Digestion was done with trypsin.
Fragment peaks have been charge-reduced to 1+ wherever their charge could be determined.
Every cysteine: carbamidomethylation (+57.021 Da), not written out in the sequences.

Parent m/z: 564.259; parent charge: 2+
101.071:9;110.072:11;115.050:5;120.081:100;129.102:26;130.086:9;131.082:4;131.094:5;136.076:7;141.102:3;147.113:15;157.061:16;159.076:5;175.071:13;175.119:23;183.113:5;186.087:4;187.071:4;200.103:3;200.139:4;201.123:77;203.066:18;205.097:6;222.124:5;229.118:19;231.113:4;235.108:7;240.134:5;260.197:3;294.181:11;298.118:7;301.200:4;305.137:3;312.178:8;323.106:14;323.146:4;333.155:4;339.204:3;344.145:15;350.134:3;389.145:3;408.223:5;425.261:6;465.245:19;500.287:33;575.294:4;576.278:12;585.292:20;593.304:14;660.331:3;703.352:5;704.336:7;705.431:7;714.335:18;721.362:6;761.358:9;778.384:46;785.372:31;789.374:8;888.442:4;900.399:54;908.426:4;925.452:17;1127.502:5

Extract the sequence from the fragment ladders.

The 2+ precursor at m/z 564.259 corresponds to a neutral mass of 1126.503 Da.

We read the y series from the C-terminus, starting from water plus a proton (19.018):
y1 147.113: +128.095 = K
y2 294.181: +147.068 = F
y3 408.223: +114.042 = N
y4 465.245: +57.022 = G
y5 593.304: +128.059 = Q
y6 721.362: +128.058 = Q
y7 778.384: +57.022 = G
y8 925.452: +147.068 = F
Delta (MH+ - last y): 202.06 = possibly A + M, or D + S (order not shown)

Starting from a proton (1.007), the b series reads from the N-terminus:
b2 203.066: +202.059 = possibly A + M, or D + S (order not shown)
b3 350.134: +147.068 = F

These steps get as far as <gap 202.059>FGQQGNFK, leaving the gaps open.

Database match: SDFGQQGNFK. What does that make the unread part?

SD accounts for the 202.059 gap (calc. 202.059).
The whole peptide comes to 1126.504 Da, against 1126.503 measured.

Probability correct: 99%
Peak assignments:
147.113,y1
294.181,y2
408.223,y3
465.245,y4
593.304,y5
721.362,y6
778.384,y7
925.452,y8
203.066,b2
350.134,b3
129.102,y1-H2O
130.086,y1-NH3
576.278,y5-NH3
704.336,y6-NH3
761.358,y7-NH3
908.426,y8-NH3
389.145,b4-H2O
175.071,a2
333.155,internal-FGQ
101.071,imm(Q)
120.081,imm(F)